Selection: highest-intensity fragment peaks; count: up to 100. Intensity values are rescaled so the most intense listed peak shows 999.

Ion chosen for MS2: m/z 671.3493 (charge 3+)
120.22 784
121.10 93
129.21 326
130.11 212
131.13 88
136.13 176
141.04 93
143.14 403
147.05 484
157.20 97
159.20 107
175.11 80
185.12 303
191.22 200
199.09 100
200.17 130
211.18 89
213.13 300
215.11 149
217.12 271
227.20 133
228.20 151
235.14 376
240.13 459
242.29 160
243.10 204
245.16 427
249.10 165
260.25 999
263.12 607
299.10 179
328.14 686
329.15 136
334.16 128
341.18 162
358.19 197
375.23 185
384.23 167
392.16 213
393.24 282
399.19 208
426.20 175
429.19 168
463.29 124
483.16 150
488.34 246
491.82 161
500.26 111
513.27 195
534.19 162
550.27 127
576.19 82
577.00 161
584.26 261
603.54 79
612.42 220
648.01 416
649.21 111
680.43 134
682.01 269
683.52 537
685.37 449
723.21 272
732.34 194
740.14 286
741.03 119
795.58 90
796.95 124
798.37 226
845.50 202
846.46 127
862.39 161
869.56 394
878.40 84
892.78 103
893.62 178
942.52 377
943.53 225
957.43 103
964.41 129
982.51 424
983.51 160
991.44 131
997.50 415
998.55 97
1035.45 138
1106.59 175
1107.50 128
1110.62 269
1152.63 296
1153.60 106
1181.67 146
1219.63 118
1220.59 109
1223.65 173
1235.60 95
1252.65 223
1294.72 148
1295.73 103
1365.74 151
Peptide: AAFDELAAAGLHLEDLDLK
Estimated confidence: 99%
Modifications: none
Molecular formula: C90H142N22O30
Theoretical neutral mass: 2011.0262 Da
Precursor error: -0.1 ppm
Explained intensity: 34%
Cleavages seen: 13 of 18
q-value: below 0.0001
Peak annotations:
120.22 Imm-F
143.14 b2
147.05 y1
260.25 y2
358.19 y3-NH3
375.23 y3
488.34 y4
491.82 y8²⁺
534.19 b5
577.00 y10²⁺
584.26 b12²⁺
612.42 y11²⁺
648.01 y12²⁺
683.52 y13²⁺
732.34 y6
740.14 y14²⁺
845.50 y7
846.46 y7 13C
982.51 y8
983.51 y8 13C
1152.63 y10
1153.60 y10 13C
1223.65 y11
1294.72 y12
1295.73 y12 13C
1365.74 y13

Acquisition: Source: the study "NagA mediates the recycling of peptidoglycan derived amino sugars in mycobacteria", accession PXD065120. Sample from Mycolicibacterium smegmatis. Recorded for this sample: material: whole cells; medium: Middlebrook 7H9; time: mid-exponential phase (OD600 0.8); genotype: wild type. The protease here was trypsin. Acquisition instrument: Orbitrap Fusion. MS2 resolution: low (0.5 m/z tolerance).